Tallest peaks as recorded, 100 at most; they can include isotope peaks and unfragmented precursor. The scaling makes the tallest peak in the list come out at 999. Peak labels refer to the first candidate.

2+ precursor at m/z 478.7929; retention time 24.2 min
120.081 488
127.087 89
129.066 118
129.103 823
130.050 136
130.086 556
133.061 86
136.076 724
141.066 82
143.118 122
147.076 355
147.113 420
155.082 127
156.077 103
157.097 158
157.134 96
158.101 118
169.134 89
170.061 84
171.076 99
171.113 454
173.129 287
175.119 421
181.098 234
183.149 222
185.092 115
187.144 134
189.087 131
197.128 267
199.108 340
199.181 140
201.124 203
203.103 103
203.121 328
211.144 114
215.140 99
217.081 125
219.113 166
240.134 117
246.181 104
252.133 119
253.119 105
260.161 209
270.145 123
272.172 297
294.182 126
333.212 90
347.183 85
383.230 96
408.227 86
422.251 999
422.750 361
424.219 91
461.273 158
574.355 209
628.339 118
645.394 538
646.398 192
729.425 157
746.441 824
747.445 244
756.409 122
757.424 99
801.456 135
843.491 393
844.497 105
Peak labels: 129.10 y1-H2O, 130.09 y1-NH3, 147.11 y1, 183.15 a2, 211.14 b2, 246.18 y2, 252.13 int PTA-H2O, 270.15 int PTA, 294.18 b3-H2O, 333.21 y3, 383.23 b4, 422.25 y8++, 422.75 y8++ iso1, 461.27 y4, 574.36 y5, 645.39 y6, 646.40 y6 iso1, 746.44 y7, 747.45 y7 iso1, 843.49 y8, 844.50 y8 iso1
Rank 1: IPTAIQSVK, probability 99%
Chemical formula: C43H77N11O13
Calculated monoisotopic mass: 955.5702 Da
Precursor error: +1.1 ppm
Matched intensity: 45%
Protein match: ATP synthase F(0) complex subunit g, mitochondrial (Atp5mg, Q9CPQ8)
Position in protein: 46-54
Neutral mass: 955.571 Da

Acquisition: The sample derives from Mus musculus. Recorded for this sample: material: kidney mitochondrial membranes; genotype: Ndufs4 knockout (-/-); health: Leigh syndrome model; time: age 4-5 weeks. Digested with trypsin. Acquired on Q Exactive HF with HCD.